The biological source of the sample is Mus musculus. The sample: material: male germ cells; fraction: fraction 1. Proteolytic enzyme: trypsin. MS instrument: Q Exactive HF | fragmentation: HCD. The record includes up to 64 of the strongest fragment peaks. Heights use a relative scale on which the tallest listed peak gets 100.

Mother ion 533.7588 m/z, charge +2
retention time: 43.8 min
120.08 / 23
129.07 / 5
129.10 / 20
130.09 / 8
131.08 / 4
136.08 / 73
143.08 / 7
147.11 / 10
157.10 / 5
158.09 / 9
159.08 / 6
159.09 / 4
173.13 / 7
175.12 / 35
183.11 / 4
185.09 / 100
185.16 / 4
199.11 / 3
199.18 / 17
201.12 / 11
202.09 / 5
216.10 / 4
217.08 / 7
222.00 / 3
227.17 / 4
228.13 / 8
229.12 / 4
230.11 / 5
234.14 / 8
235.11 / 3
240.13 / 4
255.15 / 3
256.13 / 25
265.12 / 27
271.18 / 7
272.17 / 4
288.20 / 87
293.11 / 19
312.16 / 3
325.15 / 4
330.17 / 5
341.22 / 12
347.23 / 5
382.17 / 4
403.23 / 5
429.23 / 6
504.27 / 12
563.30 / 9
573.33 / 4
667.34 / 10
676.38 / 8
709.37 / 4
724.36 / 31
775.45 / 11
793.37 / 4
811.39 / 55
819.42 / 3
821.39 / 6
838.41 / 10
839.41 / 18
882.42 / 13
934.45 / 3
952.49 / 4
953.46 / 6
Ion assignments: 175.12 y1, 288.20 y2, 403.23 y3, 504.27 y4, 667.34 y5, 724.36 y6, 811.39 y7, 882.42 y8, 953.46 y9, 185.09 b2, 256.13 b3, 158.09 y1-17, 271.18 y2-17, 793.37 y7-18, 325.15 b4-18, 382.17 b5-18, 157.10 a2, 228.13 a3, 131.08 AS-28 internal, 143.08 AA internal, 159.08 AS internal, 201.12 DL-28 internal, 216.10 ASG internal, 217.08 TD internal, 229.12 DL internal, 230.11 AAS internal, 265.12 YT internal, 312.16 TDL-18 internal, 330.17 TDL internal, 136.08 imm Y
Matches:
1. [Acetyl]-AAASGYTDLR | 99%
Mods: acetylation on the N-terminus | Bond coverage: 9 of 9 | Organism: Mus musculus | Neutral mass: 1065.503 Da | Residues the ladder does not order: none